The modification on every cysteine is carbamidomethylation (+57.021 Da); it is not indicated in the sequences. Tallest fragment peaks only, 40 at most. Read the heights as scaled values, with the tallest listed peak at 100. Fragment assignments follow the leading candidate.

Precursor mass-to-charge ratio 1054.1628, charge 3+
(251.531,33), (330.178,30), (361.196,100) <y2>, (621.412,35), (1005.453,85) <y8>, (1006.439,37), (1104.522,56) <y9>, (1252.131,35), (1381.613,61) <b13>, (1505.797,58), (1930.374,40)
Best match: SIDAPVFHVNADDVEAVNYVCQVAADWR (60%)

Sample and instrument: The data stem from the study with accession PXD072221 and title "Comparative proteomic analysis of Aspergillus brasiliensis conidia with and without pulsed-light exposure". Sample from Aspergillus brasiliensis CBS 101740. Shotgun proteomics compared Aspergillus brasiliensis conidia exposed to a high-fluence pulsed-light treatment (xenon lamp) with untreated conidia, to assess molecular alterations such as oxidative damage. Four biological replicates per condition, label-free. Recorded for this sample: strain: CBS 101740; material: conidia; treatment: untreated control; dose: 0 J/cm2. Digestion was done with trypsin. Data were collected on Q Exactive HF.